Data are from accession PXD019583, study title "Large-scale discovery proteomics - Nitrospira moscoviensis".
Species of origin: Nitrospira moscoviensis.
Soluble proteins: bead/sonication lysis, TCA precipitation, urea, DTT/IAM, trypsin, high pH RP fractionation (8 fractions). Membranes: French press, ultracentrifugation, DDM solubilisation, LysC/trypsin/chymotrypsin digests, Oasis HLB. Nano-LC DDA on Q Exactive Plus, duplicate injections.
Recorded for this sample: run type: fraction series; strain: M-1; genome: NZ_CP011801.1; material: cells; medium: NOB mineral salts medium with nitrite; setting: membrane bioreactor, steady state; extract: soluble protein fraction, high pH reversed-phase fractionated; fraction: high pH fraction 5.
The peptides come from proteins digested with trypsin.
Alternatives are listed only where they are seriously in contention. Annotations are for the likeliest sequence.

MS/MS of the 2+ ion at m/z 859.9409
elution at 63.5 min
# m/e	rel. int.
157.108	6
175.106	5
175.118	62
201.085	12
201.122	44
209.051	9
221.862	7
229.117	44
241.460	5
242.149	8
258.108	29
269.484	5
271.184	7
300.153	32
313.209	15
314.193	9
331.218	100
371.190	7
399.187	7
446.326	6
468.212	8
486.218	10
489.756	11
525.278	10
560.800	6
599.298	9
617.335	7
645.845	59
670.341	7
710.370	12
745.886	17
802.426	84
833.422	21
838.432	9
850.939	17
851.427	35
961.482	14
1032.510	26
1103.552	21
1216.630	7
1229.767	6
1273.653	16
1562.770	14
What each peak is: 175.118 y1 +R, 331.218 y2 +R, 489.756 y8++, 525.278 y9++ +A, 560.800 y10++ +A, 617.335 y11++ +L, 645.845 y12++ +G, 710.370 y13++ +E, 745.886 y14++ +A, 802.426 y15++ +I, 229.117 b2 +DI, 300.153 b3 +A, 486.218 b5 +EG, 599.298 b6 +L, 670.341 b7 +A, 157.108 y1-H2O, 313.209 y2-H2O, 314.193 y2-NH3, 833.422 y7-NH3, 961.482 y8-NH3, 1032.510 y9-NH3, 1103.552 y10-NH3, 1216.630 y11-NH3, 468.212 b5-H2O, 201.122 a2, 850.939 parent-H2O++, 851.427 parent-NH3++, 201.085 internal AE, 242.149 internal GLA, 258.108 internal AEG, 371.190 internal IAEG
Possible peptides:
  DIAEGLAAQGFTVDRR [firm]
Elemental formula: C73H119N23O25 | Intensity explained: 89% | Bond coverage: 10 of 15 | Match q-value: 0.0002 | From protein: Large ribosomal subunit protein bL9 (rplI, A0A0K2G6G8) | Protein positions: 97-112 | Observed mass: 1717.867 Da